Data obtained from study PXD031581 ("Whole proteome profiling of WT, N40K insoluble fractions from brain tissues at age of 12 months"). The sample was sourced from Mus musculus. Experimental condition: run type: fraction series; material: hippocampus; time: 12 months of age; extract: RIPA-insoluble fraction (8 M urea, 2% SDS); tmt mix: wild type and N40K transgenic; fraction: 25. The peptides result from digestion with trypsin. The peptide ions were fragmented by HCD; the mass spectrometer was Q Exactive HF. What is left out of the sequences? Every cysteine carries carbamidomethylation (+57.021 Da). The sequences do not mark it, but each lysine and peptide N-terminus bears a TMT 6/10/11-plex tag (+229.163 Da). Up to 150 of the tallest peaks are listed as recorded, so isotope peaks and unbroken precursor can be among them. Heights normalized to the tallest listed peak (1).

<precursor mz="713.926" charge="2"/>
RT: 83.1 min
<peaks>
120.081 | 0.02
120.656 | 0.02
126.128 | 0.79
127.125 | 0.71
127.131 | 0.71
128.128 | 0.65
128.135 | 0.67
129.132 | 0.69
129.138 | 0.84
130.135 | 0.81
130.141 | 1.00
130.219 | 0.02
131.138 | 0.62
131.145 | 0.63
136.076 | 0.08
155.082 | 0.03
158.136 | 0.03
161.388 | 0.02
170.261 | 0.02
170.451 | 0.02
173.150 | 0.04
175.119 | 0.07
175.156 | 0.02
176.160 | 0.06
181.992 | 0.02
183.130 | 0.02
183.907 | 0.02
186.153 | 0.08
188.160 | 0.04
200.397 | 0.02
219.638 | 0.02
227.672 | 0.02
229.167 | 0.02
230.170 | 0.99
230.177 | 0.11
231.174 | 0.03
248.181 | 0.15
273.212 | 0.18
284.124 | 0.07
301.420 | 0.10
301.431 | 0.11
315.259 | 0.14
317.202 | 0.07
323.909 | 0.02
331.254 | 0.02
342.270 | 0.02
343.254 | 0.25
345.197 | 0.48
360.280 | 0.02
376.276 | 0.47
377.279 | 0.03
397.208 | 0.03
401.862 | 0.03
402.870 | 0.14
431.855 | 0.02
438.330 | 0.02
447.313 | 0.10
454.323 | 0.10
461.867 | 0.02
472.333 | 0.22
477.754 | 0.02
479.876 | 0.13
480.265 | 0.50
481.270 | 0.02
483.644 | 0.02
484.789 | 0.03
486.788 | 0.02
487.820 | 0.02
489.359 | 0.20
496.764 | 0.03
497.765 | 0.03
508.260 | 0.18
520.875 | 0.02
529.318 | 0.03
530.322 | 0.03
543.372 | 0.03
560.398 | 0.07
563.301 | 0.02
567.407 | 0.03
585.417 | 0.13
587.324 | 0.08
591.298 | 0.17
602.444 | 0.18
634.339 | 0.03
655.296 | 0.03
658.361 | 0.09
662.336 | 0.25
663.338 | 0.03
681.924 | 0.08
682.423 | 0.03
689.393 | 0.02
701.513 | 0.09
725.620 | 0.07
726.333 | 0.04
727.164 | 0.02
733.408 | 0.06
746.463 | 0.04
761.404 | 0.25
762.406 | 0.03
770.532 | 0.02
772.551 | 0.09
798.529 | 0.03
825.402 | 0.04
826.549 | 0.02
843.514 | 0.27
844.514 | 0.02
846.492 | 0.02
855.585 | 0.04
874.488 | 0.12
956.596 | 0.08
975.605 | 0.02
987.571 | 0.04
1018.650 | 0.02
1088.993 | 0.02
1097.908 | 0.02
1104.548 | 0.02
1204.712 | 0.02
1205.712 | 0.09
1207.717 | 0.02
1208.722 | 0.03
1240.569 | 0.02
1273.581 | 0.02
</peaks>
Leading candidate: DYM[+15.9949]AVLIK
P(correct): 0.99
Mods: oxidation on M3 | Formula: C60[13C]8H113N11[15N]2O17S | Monoisotopic mass: 1425.8307 Da | Intensity explained: 77% | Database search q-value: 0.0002 | Protein: Contactin-associated protein 1 (Cntnap1, O54991) | Residues: 1107-1114 | Neutral mass: 1425.837 Da | Order not fixed by the main ion series: none
Peaks accounted for: 376.276 y(1)+; 489.359 y(2)+; 602.444 y(3)+; 701.513 y(4)+; 772.551 y(5)+; 345.197 b(1)+; 508.260 b(2)+; 655.296 b(3)+; 726.333 b(4)+; 825.402 b(5)+; 472.333 y(2)-NH3+; 585.417 y(3)-NH3+; 855.585 y(6)-CH4SO+; 1018.650 y(7)-CH4SO+; 591.298 b(3)-CH4SO+; 662.336 b(4)-CH4SO+; 761.404 b(5)-CH4SO+; 874.488 b(6)-CH4SO+; 987.571 b(7)-CH4SO+; 317.202 a(1)+; 480.265 a(2)+; 681.924 prec-CH4SO++; 136.076 immonium Y; 230.170 intact tag; 126.128 reporter; 127.125 reporter; 127.131 reporter; 128.128 reporter; 128.135 reporter; 129.132 reporter; 129.138 reporter; 130.135 reporter; 130.141 reporter; 131.138 reporter; 131.145 reporter; 231.174 intact tag 13C; 377.279 y(1)+ 13C; 481.270 a(2)+ 13C; 663.338 b(4)-CH4SO+ 13C; 682.423 prec-CH4SO++ 13C; 762.406 b(5)-CH4SO+ 13C